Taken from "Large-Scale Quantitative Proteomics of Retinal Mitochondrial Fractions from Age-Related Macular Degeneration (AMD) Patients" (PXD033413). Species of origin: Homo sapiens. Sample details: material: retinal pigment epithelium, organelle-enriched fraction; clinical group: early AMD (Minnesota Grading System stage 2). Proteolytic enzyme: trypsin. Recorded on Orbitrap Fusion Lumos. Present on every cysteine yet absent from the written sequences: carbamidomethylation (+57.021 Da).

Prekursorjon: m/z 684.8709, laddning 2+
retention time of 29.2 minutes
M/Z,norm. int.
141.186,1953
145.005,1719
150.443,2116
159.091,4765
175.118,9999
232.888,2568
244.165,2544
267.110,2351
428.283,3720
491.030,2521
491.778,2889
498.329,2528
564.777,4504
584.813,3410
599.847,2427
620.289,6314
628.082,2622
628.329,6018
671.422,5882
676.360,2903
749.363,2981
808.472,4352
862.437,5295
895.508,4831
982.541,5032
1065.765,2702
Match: LSWSSHGTPLKR 99%
Mods: none
Chemical formula: C61H97N19O17
Precursor error: -2.7 ppm
Bond coverage: 7 of 11
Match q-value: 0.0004
Protein: Ubiquitin carboxyl-terminal hydrolase 30 (USP30, Q70CQ3)
Species: Homo sapiens
Observed mass: 1367.727 Da
Assigned peaks:
159.09 immonium W
175.12 y1
491.78 y9^2
584.81 y10^2
628.33 y11^2
671.42 y6
676.36 precursor-NH3^2
808.47 y7
895.51 y8
982.54 y9